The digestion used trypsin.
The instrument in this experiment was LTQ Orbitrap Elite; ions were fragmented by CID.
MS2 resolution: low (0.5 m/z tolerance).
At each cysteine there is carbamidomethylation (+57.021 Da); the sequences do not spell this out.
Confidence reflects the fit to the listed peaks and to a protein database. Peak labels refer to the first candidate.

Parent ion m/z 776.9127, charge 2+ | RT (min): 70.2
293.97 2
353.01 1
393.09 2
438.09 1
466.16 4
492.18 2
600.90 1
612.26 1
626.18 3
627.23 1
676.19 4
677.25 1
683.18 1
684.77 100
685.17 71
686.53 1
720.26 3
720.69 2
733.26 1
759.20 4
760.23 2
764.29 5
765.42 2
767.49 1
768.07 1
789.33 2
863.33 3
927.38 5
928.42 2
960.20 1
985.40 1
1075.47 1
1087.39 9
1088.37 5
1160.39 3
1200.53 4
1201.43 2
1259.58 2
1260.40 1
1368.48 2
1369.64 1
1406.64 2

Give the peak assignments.
393.09 (y3), 492.18 (y4), 764.29 (y7), 927.38 (y8), 1087.39 (y9), 1200.53 (y10), 684.77 (y12²⁺), 720.26 (y13²⁺), 466.16 (b5), 626.18 (b6), 1160.39 (b11), 1259.58 (b12), 627.23 (b6 13C), 765.42 (y7 13C), 928.42 (y8 13C), 1088.37 (y9 13C), 1201.43 (y10 13C), 1260.40 (b12 13C)

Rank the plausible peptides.
IAPALCYGNTVVFK - firm

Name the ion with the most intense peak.
The signal at m/z 684.77 corresponds to y12²⁺, namely the last 12 residues (PALCYGNTVVFK), charge 2+.

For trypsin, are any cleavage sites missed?
Missed sites: 0.

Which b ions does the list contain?
b5, b6, b11 and b12.

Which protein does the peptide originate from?
Aldehyde dehydrogenase (A4U53_02900, A0A179BSX8, Rhizobium leguminosarum), residues 158 to 171 (not unique: other genes encoding it, 4).